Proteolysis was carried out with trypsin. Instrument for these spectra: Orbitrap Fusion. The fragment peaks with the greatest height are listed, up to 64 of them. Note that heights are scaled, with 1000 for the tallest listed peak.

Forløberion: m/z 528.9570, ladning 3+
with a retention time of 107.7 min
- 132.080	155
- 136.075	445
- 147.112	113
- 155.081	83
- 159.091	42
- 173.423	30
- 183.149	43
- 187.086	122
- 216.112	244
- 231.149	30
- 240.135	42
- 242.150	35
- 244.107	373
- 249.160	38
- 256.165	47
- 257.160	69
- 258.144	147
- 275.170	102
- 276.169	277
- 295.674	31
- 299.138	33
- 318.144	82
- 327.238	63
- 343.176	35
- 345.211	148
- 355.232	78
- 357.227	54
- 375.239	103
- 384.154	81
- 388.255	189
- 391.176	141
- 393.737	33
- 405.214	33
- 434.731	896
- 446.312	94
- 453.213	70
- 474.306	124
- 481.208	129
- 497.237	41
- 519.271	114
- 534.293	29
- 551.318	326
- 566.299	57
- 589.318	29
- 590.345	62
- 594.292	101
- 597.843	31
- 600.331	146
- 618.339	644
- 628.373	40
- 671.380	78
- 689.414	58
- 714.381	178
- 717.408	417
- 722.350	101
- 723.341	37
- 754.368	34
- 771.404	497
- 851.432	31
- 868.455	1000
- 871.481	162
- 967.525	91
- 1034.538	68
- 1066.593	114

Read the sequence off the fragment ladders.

The precursor sits at m/z 528.9570 with charge 3+, so the neutral mass is 1583.849 Da.

Start at 19.018 (water plus a proton) and follow the y series from the C-terminus:
y1 147.112: +128.094 = K
y2 275.170: +128.058 = Q
y3 388.255: +113.085 = L/I
y4 551.318: +163.063 = Y
y5 714.381: +163.063 = Y
y6 771.404: +57.023 = G
y7 868.455: +97.051 = P
y8 967.525: +99.070 = V
y9 1066.593: +99.068 = V
Remaining mass between the last y ion and MH+: 518.26 = unidentified residues

b series, reading in from the N-terminus, initial value a proton (1.007):
b2 244.107: +243.100 = perhaps D + Q, or E + N, or G + W (order unknown)
b3 391.176: +147.069 = F
b4 519.271: +128.095 = K
b5 618.339: +99.068 = V
b6 717.408: +99.069 = V
b8 871.481: +154.073 = perhaps G + P (order unknown)
b9 1034.538: +163.057 = Y

These singly charged ions give only part of the sequence: [243.100 Da]FKVVPGYYLQK. I and L are not distinguished.

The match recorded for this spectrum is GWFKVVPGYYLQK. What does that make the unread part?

The gap of 243.100 is GW, calculated 243.101.
Its calculated mass is 1583.850 Da, and the precursor gives 1583.849.

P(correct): 99%
Peaks accounted for: 136.075 [immonium Y], 147.112 [y1], 155.081 [internal-PG], 159.091 [immonium W], 216.112 [a2], 242.150 [internal-LQ], 244.107 [b2], 257.160 [y2-H2O], 258.144 [y2-NH3], 275.170 [y2], 276.169 [internal-FK], 318.144 [internal-PGY], 327.238 [internal-KVV], 375.239 [internal-FKV], 384.154 [internal-GYY], 388.255 [y3], 391.176 [b3], 405.214 [internal-YLQ], 434.731 [y7^2], 474.306 [internal-FKVV], 481.208 [internal-PGYY], 497.237 [internal-GYYL], 519.271 [b4], 534.293 [y4-NH3], 551.318 [y4], 590.345 [a5], 594.292 [internal-PGYYL], 597.843 [y10^2], 600.331 [b5-H2O], 618.339 [b5], 671.380 [y11^2], 689.414 [a6], 714.381 [y5], 717.408 [b6], 722.350 [internal-PGYYLQ], 771.404 [y6], 851.432 [y7-NH3], 868.455 [y7], 871.481 [b8], 967.525 [y8], 1034.538 [b9], 1066.593 [y9]